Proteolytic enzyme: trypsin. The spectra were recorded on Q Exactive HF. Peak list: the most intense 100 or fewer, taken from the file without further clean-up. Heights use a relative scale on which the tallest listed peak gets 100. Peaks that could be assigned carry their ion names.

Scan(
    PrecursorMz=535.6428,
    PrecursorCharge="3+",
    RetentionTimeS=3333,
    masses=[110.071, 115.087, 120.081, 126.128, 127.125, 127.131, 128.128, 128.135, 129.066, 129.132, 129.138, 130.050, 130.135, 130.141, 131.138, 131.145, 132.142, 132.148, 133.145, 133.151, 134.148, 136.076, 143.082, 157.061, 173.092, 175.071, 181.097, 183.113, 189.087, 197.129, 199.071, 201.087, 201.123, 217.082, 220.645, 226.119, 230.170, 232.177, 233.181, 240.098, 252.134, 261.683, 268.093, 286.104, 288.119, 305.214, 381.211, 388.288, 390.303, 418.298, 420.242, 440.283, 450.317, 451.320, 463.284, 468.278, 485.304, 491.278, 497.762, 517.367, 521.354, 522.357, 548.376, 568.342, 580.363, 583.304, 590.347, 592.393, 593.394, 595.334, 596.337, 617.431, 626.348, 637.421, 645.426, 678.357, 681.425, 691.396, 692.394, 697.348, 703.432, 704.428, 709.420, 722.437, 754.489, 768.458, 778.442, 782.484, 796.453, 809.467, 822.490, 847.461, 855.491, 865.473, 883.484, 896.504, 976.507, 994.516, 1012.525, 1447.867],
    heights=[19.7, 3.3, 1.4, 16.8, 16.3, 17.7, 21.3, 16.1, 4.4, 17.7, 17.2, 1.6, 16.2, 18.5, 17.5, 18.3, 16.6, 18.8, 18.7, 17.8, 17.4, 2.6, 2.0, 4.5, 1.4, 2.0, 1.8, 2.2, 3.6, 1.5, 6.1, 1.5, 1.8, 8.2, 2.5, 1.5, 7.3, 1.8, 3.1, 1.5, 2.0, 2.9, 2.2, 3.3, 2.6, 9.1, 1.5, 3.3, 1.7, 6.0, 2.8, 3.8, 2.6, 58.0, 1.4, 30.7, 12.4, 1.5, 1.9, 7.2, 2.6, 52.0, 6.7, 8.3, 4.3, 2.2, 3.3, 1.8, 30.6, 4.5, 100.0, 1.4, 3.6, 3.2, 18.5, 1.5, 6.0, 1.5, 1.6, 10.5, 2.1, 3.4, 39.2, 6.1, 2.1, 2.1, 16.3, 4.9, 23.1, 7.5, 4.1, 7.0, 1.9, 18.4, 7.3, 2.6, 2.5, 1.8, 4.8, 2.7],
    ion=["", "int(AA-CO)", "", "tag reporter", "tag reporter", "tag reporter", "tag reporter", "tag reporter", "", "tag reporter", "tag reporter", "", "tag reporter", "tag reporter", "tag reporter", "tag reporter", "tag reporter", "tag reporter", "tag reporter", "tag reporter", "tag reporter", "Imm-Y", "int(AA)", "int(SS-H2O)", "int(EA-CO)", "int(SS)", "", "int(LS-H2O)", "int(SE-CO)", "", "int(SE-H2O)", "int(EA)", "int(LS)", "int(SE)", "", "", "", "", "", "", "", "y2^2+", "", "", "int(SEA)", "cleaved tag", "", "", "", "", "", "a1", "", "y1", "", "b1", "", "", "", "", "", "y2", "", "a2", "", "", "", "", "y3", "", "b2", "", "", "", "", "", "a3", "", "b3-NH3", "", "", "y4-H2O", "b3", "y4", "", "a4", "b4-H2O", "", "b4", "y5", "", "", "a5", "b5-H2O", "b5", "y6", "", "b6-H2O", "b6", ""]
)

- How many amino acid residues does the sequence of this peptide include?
  It contains 9 residues.

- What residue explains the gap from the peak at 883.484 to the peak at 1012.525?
  That is a gap of 129.041, so it matches glutamate (E) (residue mass 129.043).

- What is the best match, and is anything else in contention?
  [TMTpro]-YQLSSEAAK[TMTpro]
Estimated probability: 0.99

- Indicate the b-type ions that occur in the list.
  b1, b2, b3, b4, b5 and b6.